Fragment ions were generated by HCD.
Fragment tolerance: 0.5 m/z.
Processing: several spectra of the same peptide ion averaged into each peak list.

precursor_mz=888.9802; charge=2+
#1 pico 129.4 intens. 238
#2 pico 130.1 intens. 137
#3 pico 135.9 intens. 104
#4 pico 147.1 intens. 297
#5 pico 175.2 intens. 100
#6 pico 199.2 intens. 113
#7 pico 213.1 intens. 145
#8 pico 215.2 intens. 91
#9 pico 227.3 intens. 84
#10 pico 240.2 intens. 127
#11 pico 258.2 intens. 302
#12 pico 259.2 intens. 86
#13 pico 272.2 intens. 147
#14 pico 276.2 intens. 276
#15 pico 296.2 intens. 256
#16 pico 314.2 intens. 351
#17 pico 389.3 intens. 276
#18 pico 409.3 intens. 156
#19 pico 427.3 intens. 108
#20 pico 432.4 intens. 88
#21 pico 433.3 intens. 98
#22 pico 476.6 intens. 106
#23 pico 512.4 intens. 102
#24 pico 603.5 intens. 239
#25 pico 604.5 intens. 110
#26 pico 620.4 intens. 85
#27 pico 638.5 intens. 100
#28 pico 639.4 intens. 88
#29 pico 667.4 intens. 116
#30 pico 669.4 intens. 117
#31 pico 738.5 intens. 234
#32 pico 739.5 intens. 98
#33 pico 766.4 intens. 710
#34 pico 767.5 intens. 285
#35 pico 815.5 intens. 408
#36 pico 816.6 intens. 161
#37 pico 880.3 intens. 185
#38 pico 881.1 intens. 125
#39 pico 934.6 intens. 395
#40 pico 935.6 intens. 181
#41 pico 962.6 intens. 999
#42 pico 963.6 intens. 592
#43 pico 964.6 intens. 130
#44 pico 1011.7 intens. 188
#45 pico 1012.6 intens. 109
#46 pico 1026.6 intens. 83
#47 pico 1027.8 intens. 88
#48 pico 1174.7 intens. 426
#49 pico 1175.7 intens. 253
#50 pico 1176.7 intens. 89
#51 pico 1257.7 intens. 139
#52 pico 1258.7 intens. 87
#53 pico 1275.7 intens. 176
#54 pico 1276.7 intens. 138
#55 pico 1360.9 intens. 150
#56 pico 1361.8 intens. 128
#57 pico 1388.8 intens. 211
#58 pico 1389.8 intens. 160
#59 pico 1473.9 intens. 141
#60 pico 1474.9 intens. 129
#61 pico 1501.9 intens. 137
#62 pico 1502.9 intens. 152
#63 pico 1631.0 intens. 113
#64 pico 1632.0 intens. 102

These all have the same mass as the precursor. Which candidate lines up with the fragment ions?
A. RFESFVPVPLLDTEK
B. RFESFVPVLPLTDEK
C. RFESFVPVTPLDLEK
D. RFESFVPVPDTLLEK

(D)
Matching b and y ions: 13 for A, 13 for B, 15 for C and 19 for D.

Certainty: very high, 99%
Assignments: 147.1 [y1+], 389.3 [y3+], 603.5 [y5+], 815.5 [y7+], 1011.7 [y9+], 1473.9 [y13+], 433.3 [b3+], 667.4 [b5+], 766.4 [b6+], 432.4 [b7++], 962.6 [b8+], 1174.7 [b10+], 1275.7 [b11+], 638.5 [b11++], 1388.8 [b12+], 1501.9 [b13+], 1631.0 [b14+], 130.1 [y1-NH3+], 258.2 [y2-H2O+], 738.5 [a6+], 934.6 [a8+], 276.2 [y2+ or a2+], 1257.7 [b11-H2O+ or y11+], 880.3 [p-H2O++], 604.5 [y5+ isotope], 767.5 [b6+ isotope], 816.6 [y7+ isotope], 963.6 [b8+ isotope], 1012.6 [y9+ isotope], 1175.7 [b10+ isotope], 1276.7 [b11+ isotope], 1389.8 [b12+ isotope], 1474.9 [y13+ isotope], 1502.9 [b13+ isotope], 1632.0 [b14+ isotope]